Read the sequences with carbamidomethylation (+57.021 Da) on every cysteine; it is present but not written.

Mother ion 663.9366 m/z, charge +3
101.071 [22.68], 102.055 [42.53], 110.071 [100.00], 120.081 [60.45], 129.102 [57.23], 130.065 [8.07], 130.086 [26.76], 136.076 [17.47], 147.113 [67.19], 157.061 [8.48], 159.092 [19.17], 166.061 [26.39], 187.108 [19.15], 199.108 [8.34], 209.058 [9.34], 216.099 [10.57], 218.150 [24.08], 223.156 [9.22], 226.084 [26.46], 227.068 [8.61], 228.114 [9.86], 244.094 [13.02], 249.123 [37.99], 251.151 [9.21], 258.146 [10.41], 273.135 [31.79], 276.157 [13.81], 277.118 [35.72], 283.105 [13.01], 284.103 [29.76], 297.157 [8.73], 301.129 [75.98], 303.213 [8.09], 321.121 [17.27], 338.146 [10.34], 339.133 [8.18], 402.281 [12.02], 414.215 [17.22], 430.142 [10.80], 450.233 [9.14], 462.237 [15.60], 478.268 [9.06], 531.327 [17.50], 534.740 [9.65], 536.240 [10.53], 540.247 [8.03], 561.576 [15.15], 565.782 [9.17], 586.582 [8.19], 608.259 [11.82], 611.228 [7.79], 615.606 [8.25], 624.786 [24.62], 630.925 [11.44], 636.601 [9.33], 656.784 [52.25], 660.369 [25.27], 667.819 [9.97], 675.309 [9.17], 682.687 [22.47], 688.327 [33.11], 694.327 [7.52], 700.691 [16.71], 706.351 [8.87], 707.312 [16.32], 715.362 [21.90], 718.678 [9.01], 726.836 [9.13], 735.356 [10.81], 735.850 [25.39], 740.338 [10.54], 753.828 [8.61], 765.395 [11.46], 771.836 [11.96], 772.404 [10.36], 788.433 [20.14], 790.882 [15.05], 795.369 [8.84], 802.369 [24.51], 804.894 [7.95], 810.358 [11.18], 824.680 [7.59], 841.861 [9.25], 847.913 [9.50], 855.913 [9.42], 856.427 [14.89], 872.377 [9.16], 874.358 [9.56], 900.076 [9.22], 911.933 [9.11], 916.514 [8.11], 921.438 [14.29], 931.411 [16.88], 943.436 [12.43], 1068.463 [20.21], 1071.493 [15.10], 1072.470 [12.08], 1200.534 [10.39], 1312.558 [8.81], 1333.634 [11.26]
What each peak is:
- y(1), 147.113
- y(2), 276.157
- y(3), 462.237
- y(5), 688.327
- y(6), 802.369
- y(7), 931.411
- y(8), 1068.463
- y(8)++, 534.740
- y(9)++, 608.259
- y(10), 1312.558
- y(10)++, 656.784
- y(11)++, 707.312
- y(12)++, 771.836
- b(2), 244.094
- y(1)-H2O, 129.102
- y(1)-NH3, 130.086
- y(2)-H2O, 258.146
- y(10)-CH4SO++, 624.786
- y(11)-CH4SO++, 675.309
- b(2)-H2O, 226.084
- b(2)-NH3, 227.068
- b(3)-H2O, 283.105
- b(4)-H2O, 430.142
- a(1), 102.055
- a(2), 216.099
- imm(H), 110.071
- imm(W), 159.092
Shortlist:
1) ENGM[Oxidation]ETPM[Oxidation]HENPEWEK 99%
Theoretical neutral mass: 1988.7880 Da
Explained intensity: 38%
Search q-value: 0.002
From protein: Leukocyte receptor cluster member 8 (LENG8, Q96PV6)
Residues: 26-41
Protein's organism: Homo sapiens

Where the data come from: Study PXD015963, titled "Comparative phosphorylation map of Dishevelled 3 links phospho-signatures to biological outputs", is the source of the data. organism=Homo sapiens. Experimental condition: strain: HEK293T; material: cells, anti-FLAG immunoprecipitate (DVL3 gel band); genotype: FLAG-DVL3 overexpression; treatment: CK2α co-expression; extract: TiO2 phosphopeptide enrichment. The peptides come from proteins digested with trypsin. Acquisition: HCD on LTQ Orbitrap Elite.